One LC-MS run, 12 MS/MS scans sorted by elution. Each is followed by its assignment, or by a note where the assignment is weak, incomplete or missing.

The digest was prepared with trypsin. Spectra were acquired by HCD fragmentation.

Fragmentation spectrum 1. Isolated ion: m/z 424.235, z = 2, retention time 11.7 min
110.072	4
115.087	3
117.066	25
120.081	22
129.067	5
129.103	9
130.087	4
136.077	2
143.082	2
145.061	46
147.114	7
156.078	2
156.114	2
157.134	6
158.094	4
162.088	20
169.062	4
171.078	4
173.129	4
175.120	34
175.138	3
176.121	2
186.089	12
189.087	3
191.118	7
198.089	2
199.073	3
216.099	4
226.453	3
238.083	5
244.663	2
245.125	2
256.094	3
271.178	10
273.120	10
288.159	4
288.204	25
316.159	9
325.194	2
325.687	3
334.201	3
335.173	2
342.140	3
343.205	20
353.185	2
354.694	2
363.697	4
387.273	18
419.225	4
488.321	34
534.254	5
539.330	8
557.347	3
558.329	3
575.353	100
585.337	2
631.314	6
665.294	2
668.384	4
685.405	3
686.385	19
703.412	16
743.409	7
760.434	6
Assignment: SGQSTVLR
Confidence in the match: 99%
Modified residues: none
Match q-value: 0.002
Assignments: a2 (117.066), b2 (145.061), y1-NH3 (158.094), int ST-H2O (171.078), y1 (175.120), y1 iso1 (176.121), int GQ (186.089), int ST (189.087), int QS-H2O (198.089), int QS (216.099), y4++ (244.663), a3 (245.125), b3-NH3 (256.094), y2-NH3 (271.178), b3 (273.120), int STV (288.159), y2 (288.204), b4-H2O (342.140), y6-H2O++ (343.205), y3 (387.273), y4 (488.321), y5-H2O (557.347), y5-NH3 (558.329), y5 (575.353), y6-H2O (685.405), y6-NH3 (686.385), y6 (703.412), y7-NH3 (743.409), y7 (760.434)

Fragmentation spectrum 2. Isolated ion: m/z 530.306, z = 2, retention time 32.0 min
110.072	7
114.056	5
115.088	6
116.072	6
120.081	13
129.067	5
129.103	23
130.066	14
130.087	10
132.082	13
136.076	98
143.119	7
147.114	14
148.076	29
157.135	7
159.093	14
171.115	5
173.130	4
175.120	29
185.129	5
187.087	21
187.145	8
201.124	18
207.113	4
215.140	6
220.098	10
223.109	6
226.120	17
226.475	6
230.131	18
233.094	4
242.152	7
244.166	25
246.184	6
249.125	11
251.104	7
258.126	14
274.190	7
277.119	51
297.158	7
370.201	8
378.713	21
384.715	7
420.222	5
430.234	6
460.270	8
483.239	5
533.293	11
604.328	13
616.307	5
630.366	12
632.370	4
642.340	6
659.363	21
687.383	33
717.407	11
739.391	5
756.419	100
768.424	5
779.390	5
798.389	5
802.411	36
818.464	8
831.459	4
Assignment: GALTLASAEVK
Confidence in the match: 90%
Modified residues: none
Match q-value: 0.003
Assignments: b2 (129.067), y1-H2O (129.103), y1-NH3 (130.087), y1 (147.114), b3 (242.152), y2 (246.184), y5 (533.293), y6 (604.328), y7 (717.407), y8 (818.464)

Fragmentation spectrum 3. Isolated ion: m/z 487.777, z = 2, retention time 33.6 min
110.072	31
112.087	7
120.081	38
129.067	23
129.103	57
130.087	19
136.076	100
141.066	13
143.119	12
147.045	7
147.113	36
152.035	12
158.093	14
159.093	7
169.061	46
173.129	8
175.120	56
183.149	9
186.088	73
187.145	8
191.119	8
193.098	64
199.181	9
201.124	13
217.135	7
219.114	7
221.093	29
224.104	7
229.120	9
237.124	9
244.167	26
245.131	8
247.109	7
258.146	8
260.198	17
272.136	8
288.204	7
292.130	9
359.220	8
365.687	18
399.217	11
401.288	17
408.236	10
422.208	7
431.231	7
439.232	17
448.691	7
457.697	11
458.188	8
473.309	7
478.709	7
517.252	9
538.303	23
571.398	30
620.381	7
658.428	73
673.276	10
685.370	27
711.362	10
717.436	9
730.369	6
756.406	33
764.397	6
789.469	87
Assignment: GQMSGILIR
Confidence in the match: 99%
Modified residues: none
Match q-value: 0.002
Assignments: immonium R-NH3 (112.087), a2 (158.093), b2-NH3 (169.061), y1 (175.120), b2 (186.088), int SGI (258.146), y2 (288.204), y3 (401.288), y5 (571.398), y6 (658.428), y7 (789.469)

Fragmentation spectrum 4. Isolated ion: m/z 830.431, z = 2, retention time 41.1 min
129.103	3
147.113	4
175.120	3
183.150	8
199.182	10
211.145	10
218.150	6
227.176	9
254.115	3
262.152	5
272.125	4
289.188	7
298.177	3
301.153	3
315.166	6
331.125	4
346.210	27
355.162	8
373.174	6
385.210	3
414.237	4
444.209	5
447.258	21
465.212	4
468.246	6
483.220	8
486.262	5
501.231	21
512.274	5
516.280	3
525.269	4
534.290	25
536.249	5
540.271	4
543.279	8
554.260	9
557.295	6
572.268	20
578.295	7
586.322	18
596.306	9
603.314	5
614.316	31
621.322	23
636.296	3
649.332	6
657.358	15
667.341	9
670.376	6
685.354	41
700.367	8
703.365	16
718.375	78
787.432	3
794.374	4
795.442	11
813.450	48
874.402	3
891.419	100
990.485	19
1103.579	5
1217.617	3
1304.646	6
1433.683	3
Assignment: LLESNLVPSASTGESR
Confidence in the match: 99%
Modified residues: none
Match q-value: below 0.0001
Assignments: y1 (175.120), a2 (199.182), b2 (227.176), y2 (262.152), int SNL (315.166), int ESN (331.125), int SNLV (414.237), int LESN (444.209), int PSASTG (501.231), b5-NH3 (540.271), y11-H2O++ (543.279), b5 (557.295), y6 (636.296), b6 (670.376), y8 (794.374), y9-NH3 (874.402), y9 (891.419), y10 (990.485), y11 (1103.579), y12 (1217.617), y13 (1304.646), y14 (1433.683)

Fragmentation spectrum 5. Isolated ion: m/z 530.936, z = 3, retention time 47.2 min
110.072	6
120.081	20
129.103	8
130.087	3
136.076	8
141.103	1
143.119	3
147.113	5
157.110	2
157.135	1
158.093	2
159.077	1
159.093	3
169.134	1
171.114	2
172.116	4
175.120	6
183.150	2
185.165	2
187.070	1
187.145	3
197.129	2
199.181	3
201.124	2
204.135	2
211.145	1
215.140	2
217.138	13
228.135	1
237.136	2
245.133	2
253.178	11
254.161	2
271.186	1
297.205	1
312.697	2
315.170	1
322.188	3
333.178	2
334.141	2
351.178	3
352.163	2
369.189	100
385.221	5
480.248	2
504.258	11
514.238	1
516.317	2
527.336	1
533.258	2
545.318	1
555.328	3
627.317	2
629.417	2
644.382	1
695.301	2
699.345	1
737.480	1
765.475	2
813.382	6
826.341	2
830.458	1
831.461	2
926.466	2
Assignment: LRDGLPLMEEDFR
Confidence in the match: 50%
Also possible: LRDGIPLMEEDFR (50%)
Assignments under the best match: immonium F (120.081), y1-H2O (157.110), y1-NH3 (158.093), y1 (175.120), y2 (322.188), b3 (385.221), a5 (527.336), b5 (555.328), y5 (695.301), y6 (826.341)

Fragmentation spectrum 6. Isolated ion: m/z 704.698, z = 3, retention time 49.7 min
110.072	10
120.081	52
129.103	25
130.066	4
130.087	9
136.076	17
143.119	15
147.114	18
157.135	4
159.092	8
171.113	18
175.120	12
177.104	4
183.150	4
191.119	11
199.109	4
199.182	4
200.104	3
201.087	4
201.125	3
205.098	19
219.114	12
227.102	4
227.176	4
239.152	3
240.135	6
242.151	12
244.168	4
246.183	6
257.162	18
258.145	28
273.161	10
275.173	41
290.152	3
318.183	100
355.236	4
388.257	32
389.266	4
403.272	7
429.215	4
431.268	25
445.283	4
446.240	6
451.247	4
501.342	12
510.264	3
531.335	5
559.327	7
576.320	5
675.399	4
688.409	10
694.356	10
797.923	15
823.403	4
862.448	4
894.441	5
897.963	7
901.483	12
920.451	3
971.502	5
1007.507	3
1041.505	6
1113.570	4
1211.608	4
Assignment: VAFAEPLRDPDPEVMAQVK
Confidence in the match: 99%
Modified residues: none
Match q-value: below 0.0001
Assignments: immonium F (120.081), y1-H2O (129.103), y1-NH3 (130.087), a2 (143.119), y1 (147.114), b2 (171.113), y2 (246.183), int AFA (290.152), b3 (318.183), y4 (445.283), y8++ (451.247), y5 (576.320), y6 (675.399), int PLRDPD (694.356), y14++ (797.923), y15++ (862.448), y16++ (897.963), y8 (901.483), y17++ (971.502), y10 (1113.570), b11 (1211.608)

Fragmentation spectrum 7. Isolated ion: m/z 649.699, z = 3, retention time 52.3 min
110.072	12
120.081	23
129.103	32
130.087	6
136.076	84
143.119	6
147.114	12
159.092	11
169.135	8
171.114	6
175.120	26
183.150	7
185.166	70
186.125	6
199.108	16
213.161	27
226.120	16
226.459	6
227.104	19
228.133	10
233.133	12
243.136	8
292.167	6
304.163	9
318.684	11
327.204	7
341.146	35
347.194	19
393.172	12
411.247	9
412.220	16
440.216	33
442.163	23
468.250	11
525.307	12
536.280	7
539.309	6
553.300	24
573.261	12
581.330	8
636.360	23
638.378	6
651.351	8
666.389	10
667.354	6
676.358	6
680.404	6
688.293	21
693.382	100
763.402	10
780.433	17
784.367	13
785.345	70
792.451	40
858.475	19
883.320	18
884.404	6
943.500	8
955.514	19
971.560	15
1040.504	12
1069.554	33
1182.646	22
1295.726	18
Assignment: IVPENVLLNYVGPQHVR
Confidence in the match: 99%
Modified residues: none
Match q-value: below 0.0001
Assignments: immonium H (110.072), immonium Y (136.076), y1 (175.120), a2 (185.166), int PE-CO (199.108), b2 (213.161), int PQ (226.120), int PE (227.104), int LN (228.133), y5++ (318.684), int NVL (327.204), int PEN (341.146), y6++ (347.194), y3 (411.247), int VPEN (440.216), a5 (525.307), y4 (539.309), b5 (553.300), y5 (636.360), int PENVLL (666.389), y6-NH3 (676.358), y6 (693.382), y7 (792.451), y8 (955.514), y9 (1069.554), y10 (1182.646), y11 (1295.726)

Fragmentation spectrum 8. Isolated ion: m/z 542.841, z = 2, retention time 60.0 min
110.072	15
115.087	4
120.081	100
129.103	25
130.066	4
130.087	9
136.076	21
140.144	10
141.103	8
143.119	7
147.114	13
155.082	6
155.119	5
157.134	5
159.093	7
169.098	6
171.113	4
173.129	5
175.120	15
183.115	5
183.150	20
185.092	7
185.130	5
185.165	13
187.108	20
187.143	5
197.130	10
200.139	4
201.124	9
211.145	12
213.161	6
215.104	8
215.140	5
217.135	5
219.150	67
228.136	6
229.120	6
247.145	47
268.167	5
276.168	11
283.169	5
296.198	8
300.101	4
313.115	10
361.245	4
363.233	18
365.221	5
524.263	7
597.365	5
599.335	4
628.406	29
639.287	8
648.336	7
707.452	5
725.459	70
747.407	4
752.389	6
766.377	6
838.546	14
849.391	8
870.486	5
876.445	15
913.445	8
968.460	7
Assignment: FVLPPGLTLK
Confidence in the match: 99%
Modified residues: none
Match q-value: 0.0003
Assignments: immonium F (120.081), y1-H2O (129.103), y1-NH3 (130.087), int GL-CO (143.119), y1 (147.114), int PG (155.082), int GL (171.113), int LP-CO (183.150), int VL-CO (185.165), int LT-CO (187.143), int LT-H2O (197.130), int LP (211.145), int VL (213.161), int LT (215.140), a2 (219.150), b2 (247.145), int PGL (268.167), y3 (361.245), y7++ (363.233), int LPPG (365.221), y6 (628.406), y7-H2O (707.452), y7 (725.459), y8 (838.546)

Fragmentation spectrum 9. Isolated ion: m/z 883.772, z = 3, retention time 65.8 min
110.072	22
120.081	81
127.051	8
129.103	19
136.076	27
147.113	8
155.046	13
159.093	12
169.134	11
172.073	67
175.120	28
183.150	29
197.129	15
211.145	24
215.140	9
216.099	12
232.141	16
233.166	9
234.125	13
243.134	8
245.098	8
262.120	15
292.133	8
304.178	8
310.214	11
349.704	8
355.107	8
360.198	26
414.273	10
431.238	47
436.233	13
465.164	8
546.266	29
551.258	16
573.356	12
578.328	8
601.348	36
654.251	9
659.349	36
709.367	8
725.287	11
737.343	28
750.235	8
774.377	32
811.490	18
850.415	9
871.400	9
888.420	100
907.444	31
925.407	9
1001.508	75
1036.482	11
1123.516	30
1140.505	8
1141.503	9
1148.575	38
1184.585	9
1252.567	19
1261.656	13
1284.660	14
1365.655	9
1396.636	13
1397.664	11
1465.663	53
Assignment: FRPSIPISQEELESEGLWDFNR
Confidence in the match: 99%
Modified residues: none
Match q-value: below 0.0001
Assignments: immonium F (120.081), immonium W (159.093), y1 (175.120), b2 (304.178), b6++ (349.704), y3 (436.233), y4 (551.258), a5 (573.356), b5 (601.348), y5 (737.343), b7 (811.490), y6 (850.415), y7 (907.444), y8 (1036.482), y9 (1123.516), y10 (1252.567), b11 (1284.660), y11 (1365.655)

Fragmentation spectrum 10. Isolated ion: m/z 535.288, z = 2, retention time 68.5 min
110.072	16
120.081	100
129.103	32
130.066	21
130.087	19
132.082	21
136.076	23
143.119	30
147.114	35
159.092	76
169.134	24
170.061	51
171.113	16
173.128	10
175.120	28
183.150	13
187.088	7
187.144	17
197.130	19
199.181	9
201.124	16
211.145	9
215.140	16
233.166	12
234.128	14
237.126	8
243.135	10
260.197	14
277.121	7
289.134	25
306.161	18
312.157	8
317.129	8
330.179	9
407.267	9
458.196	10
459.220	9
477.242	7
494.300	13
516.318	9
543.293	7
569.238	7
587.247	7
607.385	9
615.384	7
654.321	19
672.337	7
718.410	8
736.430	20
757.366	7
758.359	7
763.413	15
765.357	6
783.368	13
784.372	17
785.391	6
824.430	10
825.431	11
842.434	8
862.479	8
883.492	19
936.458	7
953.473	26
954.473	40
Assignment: WFELSFLK
Confidence in the match: 99%
Modified residues: none
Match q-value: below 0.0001
Assignments: immonium F (120.081), y1-H2O (129.103), y1-NH3 (130.087), y1 (147.114), immonium W (159.092), y2 (260.197), a2 (306.161), y3 (407.267), y4 (494.300), y5 (607.385), y6-H2O (718.410), y6 (736.430), y7 (883.492)

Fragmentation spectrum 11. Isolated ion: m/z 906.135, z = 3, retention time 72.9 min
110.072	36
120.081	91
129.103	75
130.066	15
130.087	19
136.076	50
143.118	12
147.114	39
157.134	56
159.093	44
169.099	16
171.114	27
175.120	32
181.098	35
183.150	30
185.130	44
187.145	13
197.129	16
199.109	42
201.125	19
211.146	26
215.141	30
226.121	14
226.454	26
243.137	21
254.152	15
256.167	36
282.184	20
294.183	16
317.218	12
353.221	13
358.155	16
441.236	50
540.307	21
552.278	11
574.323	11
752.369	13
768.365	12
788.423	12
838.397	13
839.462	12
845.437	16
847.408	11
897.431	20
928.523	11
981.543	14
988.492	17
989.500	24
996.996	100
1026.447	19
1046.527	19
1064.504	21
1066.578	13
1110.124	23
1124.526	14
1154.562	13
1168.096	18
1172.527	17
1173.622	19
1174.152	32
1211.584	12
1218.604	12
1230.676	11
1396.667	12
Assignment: AIPTIEVPALSLDELKEETDNFGSK
Confidence in the match: 90%
Modified residues: none
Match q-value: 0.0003
Assignments: immonium F (120.081), y1-H2O (129.103), y1-NH3 (130.087), y1 (147.114), a2 (157.134), b2 (185.130), b3 (282.184), int PTIE (441.236), int PTIEV (540.307), y5 (552.278), y7 (768.365), y15-H2O++ (847.408), y18-NH3++ (988.492), y18++ (996.996), y9 (1026.447), y19++ (1046.527), y10 (1154.562), y12 (1396.667)
Likely co-fragmented peptide: ALALGASGIFIGRPVVFSLAAEGEAGIK/3 at m/z 905.51, with b3 (256.167), y3 (317.218), y6 (574.323), y9 (845.437)

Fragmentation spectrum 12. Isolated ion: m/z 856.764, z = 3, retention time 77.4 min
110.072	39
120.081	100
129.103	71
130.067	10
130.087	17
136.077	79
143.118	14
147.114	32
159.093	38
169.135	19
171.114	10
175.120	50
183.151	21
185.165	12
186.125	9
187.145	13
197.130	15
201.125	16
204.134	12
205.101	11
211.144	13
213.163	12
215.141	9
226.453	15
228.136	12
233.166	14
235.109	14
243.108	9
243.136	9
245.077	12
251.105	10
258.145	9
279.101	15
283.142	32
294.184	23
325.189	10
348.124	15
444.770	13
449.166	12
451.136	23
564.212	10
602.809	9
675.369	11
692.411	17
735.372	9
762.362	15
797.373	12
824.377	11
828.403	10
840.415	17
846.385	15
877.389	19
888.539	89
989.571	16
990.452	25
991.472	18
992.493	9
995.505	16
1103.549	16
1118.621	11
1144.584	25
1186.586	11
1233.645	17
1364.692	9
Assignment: YSQHFVDLLTMDETPVQYLLR
Confidence in the match: 99%
Modified residues: none
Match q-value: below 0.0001
Assignments: immonium H (110.072), immonium F (120.081), immonium Y (136.077), int PV-CO (169.135), y1 (175.120), int LT-CO (187.145), int PV (197.130), int LT (215.141), int VQ (228.136), int DE (245.077), b2 (251.105), int PVQ (325.189), int TMD (348.124), y7++ (444.770), b10++ (602.809), y5 (692.411), b6 (762.362), b7 (877.389), y7 (888.539), y8 (989.571), b8 (990.452), b9 (1103.549), y9 (1118.621), b10-H2O (1186.586), y10 (1233.645), y11 (1364.692)